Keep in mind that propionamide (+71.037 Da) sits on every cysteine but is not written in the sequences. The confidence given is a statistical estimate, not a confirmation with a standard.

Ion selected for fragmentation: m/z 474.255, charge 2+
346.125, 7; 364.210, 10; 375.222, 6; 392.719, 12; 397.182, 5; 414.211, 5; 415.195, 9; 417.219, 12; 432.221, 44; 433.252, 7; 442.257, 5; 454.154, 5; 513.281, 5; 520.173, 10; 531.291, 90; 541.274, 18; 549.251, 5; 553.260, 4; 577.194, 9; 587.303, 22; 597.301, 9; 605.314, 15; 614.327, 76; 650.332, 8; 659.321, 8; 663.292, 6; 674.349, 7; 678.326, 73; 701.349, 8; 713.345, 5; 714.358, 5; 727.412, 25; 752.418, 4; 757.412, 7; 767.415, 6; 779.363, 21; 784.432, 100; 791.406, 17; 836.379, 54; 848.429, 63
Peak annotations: 432.221 is y3 +QER; 531.291 is y4 +V; 678.326 is y5 +M[Oxidation]; 791.406 is y6 +L; 848.429 is y7 +G; 417.219 is b4; 414.211 is y3-18; 415.195 is y3-17; 513.281 is y4-18; 614.327 is y5-64; 727.412 is y6-64; 784.432 is y7-64; 442.257 is precursor-64(2+)
Rank 1: VGLM[Oxidation]VQER
Confidence: 99%
Modified residues: oxidation on M4 | Monoisotopic mass: 946.4906 Da | Cleavages seen: 5 of 7 | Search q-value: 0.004 | Source protein: Alpha-aminoadipic semialdehyde dehydrogenase (ALDH7A1, P49419) | Taxon: Homo sapiens | Peptide ends: one end was not made by the enzyme

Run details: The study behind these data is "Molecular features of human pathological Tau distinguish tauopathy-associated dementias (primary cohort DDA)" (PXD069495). Taxon: Homo sapiens. Conditions of this sample: material: cerebral cortex; clinical group: Alzheimer disease; extract: sarkosyl-insoluble fraction. The digestion used trypsin. MS/MS acquired on timsTOF Pro.